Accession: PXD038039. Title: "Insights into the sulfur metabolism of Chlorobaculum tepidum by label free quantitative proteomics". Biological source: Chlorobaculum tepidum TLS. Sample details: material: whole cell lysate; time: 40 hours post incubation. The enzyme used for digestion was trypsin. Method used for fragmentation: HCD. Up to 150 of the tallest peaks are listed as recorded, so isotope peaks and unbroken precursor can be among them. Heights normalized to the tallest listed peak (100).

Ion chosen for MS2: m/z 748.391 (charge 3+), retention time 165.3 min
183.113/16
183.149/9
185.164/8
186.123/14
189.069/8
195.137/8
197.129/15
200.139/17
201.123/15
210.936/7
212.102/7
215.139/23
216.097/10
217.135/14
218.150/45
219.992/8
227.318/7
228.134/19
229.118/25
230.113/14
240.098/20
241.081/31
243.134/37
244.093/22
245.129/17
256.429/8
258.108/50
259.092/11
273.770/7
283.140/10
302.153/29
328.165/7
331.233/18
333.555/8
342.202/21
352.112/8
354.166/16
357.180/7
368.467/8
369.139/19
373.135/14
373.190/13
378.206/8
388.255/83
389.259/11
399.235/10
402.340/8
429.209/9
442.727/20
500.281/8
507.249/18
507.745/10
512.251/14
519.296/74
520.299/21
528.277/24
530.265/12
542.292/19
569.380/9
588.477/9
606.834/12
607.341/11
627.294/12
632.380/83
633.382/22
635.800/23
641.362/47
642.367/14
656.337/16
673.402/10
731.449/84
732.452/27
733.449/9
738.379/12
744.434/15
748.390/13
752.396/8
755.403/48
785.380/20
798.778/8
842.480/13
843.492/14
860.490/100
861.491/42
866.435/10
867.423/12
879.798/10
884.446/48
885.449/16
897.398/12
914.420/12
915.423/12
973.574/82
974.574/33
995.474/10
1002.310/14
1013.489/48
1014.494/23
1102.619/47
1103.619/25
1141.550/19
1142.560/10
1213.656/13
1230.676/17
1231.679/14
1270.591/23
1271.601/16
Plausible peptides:
* VGGKGELNEEQELEVLMGLAK - 99%
PTMs: none
Elemental formula: C96H163N25O34S
Theoretical neutral mass: 2242.1515 Da
Bond coverage: 15 of 20
Organism: Chlorobaculum tepidum
Stretches of unproven order: V1-G5, A20-K21
Identified fragments: y2 +AK at 218.150, y3 +L at 331.233, y4 +G at 388.255, y5 +M at 519.296, y6 +L at 632.380, y7 +V at 731.449, y8 +E at 860.490, y9 +L at 973.574, y10 +E at 1102.619, y11 +Q at 1230.676, b5 at 399.235, b6 +E at 528.277, b7 +L at 641.362, b8 +N at 755.403, b8^2+ at 378.206, b9 +E at 884.446, b9^2+ at 442.727, b10 +E at 1013.489, b10^2+ at 507.249, b11 +Q at 1141.550, b12 +E at 1270.591, b12^2+ at 635.800, y2-18 at 200.139, y2-17 at 201.123, y8-18 at 842.480, y11-17 at 1213.656, y11-18^2+ at 606.834, b8-17 at 738.379, b9-18 at 866.435, b9-17 at 867.423, b10-18 at 995.474, a3 at 186.123, a6 at 500.281, parent^3+ at 748.390, internal MG at 189.069, internal EL-28 at 215.139, internal NE-28 at 216.097, internal LN at 228.134, internal EV at 229.118, internal EQ-28 at 230.113, internal EQ-18 at 240.098, internal EE-18 at 241.081, internal EL at 243.134, internal NE at 244.093, internal EQ at 258.108, internal EE at 259.092, internal LMG at 302.153, internal LEV at 342.202, internal ELN at 357.180, internal NEE at 373.135, internal MGLA at 373.190, y4 13C at 389.259, y5 13C at 520.299, y11-18^2+ 13C at 607.341, y6 13C at 633.382, b7 13C at 642.367, y7 13C at 732.452, y7 13C2 at 733.449, y8 13C at 861.491, b9 13C at 885.449, y9 13C at 974.574, b10 13C at 1014.494, y10 13C at 1103.619, b11 13C at 1142.560, y11 13C at 1231.679, b12 13C at 1271.601